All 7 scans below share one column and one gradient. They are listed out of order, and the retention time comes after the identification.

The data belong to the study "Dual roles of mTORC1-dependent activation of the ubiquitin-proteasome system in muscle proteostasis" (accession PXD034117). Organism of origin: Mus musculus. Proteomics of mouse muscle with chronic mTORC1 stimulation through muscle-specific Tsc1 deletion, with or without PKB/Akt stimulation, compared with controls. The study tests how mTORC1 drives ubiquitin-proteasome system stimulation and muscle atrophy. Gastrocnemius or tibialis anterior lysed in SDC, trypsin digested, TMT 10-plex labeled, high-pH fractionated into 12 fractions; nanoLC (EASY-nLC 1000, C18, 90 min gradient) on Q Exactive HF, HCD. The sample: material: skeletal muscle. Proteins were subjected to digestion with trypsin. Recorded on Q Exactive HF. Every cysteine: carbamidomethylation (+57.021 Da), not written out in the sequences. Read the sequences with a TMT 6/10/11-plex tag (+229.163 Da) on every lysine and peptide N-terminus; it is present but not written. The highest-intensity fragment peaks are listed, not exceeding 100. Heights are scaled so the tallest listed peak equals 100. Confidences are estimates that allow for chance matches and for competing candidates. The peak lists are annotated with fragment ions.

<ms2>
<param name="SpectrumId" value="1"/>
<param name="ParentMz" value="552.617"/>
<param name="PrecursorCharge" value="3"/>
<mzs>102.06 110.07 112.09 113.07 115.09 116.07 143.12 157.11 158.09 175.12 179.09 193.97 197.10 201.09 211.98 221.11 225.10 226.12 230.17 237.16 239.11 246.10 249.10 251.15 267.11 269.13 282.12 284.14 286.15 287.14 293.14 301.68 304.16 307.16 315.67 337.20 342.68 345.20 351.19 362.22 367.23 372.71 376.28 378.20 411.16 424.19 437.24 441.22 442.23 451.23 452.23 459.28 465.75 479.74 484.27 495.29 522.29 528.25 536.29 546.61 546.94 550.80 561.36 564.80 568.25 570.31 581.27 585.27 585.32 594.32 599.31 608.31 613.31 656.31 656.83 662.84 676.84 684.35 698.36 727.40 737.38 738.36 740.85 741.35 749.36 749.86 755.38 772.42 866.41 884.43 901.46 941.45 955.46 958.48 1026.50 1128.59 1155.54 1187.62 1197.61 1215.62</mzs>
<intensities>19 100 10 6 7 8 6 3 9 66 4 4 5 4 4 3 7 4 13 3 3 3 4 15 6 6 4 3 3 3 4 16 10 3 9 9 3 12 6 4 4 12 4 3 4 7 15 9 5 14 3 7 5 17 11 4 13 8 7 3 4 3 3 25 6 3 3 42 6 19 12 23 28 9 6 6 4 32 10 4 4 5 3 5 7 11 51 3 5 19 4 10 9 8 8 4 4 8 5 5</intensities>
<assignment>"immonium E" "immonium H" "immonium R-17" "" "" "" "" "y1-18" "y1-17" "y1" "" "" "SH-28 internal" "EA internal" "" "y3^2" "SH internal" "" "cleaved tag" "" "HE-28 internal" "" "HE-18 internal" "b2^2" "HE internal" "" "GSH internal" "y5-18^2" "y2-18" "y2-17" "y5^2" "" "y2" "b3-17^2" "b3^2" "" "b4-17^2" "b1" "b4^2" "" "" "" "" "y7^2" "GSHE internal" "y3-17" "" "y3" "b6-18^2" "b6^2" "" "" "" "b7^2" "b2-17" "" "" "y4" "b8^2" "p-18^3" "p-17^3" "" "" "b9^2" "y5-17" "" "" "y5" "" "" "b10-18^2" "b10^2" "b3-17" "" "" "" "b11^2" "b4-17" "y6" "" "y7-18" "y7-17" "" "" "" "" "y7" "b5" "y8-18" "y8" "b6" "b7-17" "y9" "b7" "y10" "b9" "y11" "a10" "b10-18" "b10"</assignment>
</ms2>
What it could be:
1) DREAAEGLGSHER, 0.99
Retention time: 20.5 min

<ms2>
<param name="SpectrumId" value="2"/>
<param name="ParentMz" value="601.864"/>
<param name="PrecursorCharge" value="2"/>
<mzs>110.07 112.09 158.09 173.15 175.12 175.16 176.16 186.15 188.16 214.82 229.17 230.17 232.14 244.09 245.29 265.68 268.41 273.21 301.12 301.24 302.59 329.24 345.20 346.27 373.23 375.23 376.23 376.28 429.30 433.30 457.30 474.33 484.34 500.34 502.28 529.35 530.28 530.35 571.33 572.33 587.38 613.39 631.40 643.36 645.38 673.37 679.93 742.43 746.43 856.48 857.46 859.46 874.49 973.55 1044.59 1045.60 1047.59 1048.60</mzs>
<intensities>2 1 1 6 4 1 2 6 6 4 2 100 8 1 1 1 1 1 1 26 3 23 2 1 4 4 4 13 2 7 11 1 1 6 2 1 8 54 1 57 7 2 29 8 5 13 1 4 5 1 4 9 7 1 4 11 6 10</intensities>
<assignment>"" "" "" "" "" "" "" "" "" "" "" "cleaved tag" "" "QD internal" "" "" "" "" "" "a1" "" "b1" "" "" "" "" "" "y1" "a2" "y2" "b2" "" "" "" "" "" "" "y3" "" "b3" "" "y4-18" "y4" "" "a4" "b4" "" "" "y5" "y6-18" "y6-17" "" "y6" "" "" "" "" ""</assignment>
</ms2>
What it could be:
1) VQDTPGK, 0.99
Retention time: 26.3 min

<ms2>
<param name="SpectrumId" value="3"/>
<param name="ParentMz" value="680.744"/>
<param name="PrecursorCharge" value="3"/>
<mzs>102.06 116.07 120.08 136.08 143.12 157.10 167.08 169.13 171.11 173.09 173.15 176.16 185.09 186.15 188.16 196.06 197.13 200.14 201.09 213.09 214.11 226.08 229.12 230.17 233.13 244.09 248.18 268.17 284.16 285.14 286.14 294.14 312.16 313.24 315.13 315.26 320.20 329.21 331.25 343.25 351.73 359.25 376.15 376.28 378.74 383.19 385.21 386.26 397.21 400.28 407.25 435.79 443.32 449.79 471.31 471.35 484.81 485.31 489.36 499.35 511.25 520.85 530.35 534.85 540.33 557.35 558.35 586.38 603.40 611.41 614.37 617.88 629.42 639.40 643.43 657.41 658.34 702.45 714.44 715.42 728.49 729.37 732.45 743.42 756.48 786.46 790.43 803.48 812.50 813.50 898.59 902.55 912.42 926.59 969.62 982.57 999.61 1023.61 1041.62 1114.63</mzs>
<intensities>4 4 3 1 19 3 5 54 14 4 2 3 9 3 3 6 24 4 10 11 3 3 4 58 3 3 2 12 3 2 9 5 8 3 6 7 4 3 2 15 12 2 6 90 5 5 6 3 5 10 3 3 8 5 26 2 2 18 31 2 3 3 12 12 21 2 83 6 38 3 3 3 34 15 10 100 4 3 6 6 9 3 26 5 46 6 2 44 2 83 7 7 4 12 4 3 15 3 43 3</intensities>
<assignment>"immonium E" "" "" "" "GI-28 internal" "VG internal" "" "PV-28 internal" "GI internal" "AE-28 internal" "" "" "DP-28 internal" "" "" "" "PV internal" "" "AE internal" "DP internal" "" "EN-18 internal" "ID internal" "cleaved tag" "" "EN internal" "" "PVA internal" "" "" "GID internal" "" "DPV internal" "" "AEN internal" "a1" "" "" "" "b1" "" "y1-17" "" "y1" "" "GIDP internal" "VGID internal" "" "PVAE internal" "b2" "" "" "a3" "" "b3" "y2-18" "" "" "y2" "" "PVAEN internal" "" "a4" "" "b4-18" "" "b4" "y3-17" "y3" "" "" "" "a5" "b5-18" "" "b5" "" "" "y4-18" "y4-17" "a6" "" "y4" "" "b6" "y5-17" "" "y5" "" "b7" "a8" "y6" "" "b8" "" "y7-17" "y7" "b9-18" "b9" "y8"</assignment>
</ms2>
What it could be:
1) LGASVVGIDPVAENIK, 0.99
Retention time: 76.4 min

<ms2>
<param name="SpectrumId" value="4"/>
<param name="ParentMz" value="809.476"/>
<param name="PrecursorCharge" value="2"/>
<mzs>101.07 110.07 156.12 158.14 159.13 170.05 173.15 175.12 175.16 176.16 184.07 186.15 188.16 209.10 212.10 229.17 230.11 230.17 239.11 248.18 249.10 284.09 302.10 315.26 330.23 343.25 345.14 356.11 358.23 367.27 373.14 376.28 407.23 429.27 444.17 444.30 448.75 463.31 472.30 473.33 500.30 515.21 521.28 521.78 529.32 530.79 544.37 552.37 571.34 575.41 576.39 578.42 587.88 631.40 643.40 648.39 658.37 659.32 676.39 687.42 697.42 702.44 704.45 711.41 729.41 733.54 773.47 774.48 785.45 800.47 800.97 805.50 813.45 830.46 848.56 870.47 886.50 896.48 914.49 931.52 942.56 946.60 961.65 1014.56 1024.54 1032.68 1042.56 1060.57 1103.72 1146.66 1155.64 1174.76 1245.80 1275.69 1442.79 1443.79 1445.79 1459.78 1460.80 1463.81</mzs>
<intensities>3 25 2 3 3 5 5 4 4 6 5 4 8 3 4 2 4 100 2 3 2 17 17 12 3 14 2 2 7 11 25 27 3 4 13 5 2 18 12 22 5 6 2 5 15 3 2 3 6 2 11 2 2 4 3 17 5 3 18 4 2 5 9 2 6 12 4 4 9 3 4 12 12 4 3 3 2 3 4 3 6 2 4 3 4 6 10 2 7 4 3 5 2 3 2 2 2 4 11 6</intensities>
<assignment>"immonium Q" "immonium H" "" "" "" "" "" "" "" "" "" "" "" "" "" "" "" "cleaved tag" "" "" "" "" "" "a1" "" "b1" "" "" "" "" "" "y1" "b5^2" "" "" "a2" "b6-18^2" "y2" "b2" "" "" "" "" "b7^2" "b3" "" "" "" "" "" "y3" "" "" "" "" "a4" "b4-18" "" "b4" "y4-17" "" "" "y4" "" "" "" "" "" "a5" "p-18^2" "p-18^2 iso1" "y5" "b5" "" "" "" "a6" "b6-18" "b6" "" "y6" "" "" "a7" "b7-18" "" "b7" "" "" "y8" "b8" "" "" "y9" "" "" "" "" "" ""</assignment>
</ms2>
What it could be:
1) LEGFHTQISK, 0.99
Looks chimeric with: QAAASATQTIAAAQHAASAPK/3 at m/z 808.46, with b2 429.27, y2 473.33, b3 500.30, y3 544.37, b4 571.34, y4 631.40, y5 702.44, b6 729.41, y6 773.47, b7 830.46
Retention time: 44.8 min

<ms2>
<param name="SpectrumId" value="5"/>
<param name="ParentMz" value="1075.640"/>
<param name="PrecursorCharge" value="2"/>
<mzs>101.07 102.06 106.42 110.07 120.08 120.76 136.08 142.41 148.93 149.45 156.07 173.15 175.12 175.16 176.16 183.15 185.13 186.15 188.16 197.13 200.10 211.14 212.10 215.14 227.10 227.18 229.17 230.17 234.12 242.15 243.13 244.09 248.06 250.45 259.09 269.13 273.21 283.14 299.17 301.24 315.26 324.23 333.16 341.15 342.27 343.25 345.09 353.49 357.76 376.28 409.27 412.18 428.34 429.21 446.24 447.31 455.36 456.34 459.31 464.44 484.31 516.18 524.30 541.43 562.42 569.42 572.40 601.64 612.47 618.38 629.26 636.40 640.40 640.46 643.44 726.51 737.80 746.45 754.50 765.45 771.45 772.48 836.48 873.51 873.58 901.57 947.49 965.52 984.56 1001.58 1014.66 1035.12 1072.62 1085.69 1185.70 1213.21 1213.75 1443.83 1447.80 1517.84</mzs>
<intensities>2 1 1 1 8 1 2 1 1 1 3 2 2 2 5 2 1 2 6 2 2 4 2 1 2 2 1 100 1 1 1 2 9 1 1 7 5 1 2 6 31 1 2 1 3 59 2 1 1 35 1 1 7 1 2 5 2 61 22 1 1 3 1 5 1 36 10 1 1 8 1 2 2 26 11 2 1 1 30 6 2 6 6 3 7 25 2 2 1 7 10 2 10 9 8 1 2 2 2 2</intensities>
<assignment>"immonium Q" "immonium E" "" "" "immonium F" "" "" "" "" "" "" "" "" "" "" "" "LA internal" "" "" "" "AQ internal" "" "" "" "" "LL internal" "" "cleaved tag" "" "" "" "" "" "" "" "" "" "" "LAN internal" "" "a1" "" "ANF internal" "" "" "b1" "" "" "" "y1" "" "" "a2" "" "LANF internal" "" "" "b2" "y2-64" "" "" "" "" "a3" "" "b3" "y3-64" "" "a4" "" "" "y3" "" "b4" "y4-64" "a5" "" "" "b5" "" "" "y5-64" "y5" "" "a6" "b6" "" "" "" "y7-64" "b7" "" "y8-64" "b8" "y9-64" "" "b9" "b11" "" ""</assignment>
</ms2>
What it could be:
1) ILLANFLAQTEALM(+15.99)K, 0.99
Retention time: 96.3 min

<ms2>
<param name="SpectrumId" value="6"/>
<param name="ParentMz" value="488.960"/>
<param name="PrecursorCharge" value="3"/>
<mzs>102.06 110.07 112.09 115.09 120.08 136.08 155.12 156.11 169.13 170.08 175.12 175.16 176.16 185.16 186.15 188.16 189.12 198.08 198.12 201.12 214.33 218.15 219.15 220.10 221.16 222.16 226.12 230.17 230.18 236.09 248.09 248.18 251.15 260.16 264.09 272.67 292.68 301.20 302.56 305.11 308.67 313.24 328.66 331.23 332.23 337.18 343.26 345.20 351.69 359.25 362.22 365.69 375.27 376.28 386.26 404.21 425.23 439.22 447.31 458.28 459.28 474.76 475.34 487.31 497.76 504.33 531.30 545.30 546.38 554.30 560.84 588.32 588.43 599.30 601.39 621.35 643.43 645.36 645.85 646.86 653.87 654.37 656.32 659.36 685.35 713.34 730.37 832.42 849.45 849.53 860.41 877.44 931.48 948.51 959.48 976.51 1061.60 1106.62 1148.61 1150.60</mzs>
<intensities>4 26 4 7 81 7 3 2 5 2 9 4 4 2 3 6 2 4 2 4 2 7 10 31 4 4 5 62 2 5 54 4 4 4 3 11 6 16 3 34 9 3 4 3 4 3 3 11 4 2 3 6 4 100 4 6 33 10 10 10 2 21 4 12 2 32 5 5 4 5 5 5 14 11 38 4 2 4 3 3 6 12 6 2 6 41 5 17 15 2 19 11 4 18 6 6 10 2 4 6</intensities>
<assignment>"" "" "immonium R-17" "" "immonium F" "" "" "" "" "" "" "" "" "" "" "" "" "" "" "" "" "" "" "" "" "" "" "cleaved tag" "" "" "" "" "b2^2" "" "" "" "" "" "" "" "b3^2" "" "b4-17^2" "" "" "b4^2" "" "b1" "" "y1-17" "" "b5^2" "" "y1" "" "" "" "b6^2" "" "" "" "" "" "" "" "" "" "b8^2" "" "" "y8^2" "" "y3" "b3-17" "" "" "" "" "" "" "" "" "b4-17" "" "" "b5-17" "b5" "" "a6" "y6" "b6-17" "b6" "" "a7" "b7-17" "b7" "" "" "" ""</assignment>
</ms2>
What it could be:
1) DRDGGFVLK, 0.99
Retention time: 41.1 min

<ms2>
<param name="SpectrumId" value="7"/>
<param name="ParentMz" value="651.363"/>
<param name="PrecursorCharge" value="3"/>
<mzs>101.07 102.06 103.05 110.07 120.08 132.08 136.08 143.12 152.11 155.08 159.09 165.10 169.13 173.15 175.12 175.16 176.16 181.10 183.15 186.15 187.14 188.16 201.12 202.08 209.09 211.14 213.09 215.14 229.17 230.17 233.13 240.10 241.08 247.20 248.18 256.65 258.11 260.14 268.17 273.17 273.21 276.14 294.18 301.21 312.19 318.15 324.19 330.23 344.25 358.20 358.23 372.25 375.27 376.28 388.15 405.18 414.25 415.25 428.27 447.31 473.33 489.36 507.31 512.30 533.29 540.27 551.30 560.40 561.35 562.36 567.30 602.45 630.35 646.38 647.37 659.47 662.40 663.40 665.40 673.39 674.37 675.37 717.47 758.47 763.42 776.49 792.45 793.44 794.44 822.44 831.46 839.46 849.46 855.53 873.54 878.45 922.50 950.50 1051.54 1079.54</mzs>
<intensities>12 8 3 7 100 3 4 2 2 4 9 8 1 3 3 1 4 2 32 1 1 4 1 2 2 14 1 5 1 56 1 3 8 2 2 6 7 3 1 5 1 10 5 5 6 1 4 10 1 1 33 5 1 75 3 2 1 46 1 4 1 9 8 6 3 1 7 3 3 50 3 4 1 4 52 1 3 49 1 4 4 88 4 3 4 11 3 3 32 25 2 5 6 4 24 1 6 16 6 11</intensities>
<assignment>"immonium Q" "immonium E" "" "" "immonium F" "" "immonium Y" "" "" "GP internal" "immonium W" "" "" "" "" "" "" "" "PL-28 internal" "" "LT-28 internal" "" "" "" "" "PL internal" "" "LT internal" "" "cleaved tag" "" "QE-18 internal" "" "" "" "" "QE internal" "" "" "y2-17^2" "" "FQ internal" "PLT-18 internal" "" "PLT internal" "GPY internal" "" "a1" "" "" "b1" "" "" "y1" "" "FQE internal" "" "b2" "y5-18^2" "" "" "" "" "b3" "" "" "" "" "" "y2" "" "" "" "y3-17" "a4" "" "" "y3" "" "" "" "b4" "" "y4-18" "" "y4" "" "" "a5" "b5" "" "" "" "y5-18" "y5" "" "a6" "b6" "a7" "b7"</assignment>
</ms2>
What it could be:
1) QGPYFQEPLTWK, 0.99
Retention time: 67.9 min